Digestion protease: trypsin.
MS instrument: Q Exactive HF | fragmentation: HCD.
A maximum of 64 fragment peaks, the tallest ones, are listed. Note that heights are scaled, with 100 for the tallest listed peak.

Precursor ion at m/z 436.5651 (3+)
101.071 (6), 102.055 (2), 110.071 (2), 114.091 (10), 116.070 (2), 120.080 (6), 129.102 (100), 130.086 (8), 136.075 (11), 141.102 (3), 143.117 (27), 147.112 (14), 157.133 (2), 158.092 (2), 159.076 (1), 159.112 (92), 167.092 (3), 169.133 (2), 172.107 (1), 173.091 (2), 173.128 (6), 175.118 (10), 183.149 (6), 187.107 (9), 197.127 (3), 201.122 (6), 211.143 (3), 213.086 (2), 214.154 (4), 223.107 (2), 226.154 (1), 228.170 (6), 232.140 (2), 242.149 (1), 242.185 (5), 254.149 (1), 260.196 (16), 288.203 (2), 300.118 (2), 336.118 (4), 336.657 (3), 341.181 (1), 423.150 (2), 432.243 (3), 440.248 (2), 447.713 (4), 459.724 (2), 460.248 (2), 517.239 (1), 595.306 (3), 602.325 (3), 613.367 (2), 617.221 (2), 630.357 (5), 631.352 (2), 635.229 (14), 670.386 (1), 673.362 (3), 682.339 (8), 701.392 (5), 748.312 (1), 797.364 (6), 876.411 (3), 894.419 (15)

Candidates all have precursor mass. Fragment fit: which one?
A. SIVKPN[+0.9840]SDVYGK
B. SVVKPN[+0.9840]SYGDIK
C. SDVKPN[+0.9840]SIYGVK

The answer is SVVKPN[+0.9840]SYGDIK, option B. Count the b and y ions that match: 2 for A, 9 for B and 1 for C.

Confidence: very high, 99%
Ions assigned: 129.102 (y1-H2O), 159.112 (a2), 260.196 (y2), 894.419 (y8), 147.112 (y1), 635.229 (PN[+0.9840]SYGD internal), 136.075 (Y immonium), 187.107 (b2), 130.086 (y1-NH3), 682.339 (y6), 228.170 (VK internal), 797.364 (y7), 242.185 (y2-H2O), 336.118 (YGD internal), 447.713 (y8²⁺), 432.243 (y4), 595.306 (y5), 876.411 (y8-H2O), 213.086 (PN[+0.9840] internal), 440.248 (VKPN[+0.9840] internal), 300.118 (PN[+0.9840]S internal), 423.150 (N[+0.9840]SYG internal), 341.181 (KPN[+0.9840] internal), 226.154 (KP internal)